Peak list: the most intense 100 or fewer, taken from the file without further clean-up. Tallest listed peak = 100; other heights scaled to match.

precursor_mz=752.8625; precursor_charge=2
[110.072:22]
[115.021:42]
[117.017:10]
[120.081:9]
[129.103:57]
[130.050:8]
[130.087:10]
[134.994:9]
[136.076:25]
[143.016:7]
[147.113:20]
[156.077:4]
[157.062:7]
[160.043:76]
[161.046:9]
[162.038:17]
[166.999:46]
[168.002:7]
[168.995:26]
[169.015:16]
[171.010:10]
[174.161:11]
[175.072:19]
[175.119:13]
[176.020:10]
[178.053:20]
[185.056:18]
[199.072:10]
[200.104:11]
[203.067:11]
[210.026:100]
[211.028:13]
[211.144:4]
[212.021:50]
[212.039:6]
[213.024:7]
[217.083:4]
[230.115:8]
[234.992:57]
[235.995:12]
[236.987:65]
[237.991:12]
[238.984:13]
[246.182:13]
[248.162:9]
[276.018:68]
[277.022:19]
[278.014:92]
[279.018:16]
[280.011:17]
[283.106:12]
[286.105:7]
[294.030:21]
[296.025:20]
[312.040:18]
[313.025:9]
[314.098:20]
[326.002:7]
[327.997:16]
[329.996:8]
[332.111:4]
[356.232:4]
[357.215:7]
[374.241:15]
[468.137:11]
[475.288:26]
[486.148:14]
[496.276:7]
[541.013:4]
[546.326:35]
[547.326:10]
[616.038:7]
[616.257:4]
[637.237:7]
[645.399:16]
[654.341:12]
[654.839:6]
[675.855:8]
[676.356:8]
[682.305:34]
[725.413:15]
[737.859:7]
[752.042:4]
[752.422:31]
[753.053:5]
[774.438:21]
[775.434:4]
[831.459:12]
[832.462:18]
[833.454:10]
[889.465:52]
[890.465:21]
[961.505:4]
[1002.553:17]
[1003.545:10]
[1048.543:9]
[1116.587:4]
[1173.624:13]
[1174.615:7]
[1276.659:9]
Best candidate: DSEGNLDEVATQVK - 0.99
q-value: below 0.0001; Protein match: Eukaryotic translation initiation factor 5A (BN1205_000540, A0A0F7V824); Residues: 120-133; Protein's organism: Toxoplasma gondii; Residues whose order the peaks leave open: D1-S2
What each peak is:
147.113	y(1)
246.182	y(2)
374.241	y(3)
475.288	y(4)
546.326	y(5)
645.399	y(6)
774.438	y(7)
889.465	y(8)
1002.553	y(9)
1116.587	y(10)
1173.624	y(11)
203.067	b(2)
332.111	b(3)
616.257	b(6)
129.103	y(1)-H2O
130.087	y(1)-NH3
356.232	y(3)-H2O
357.215	y(3)-NH3
185.056	b(2)-H2O
314.098	b(3)-H2O
486.148	b(5)-NH3
175.072	a(2)
547.326	y(5) 13C
775.434	y(7) 13C
890.465	y(8) 13C

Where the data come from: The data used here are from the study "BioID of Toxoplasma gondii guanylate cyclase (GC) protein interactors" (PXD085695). The specimen is from Toxoplasma gondii RH. The study looks for proteins that interact with the Toxoplasma gondii guanylate cyclase (GC) complex using BioID proximity labeling. Tachyzoites expressing endogenously tagged GC-BirA-3HA and parental untagged tachyzoites were labeled with biotin, and biotinylated proteins were captured on streptavidin beads and identified by LC-MS/MS, with two biological replicates per line. The enzyme used for digestion was trypsin. Spectra were acquired on Q Exactive.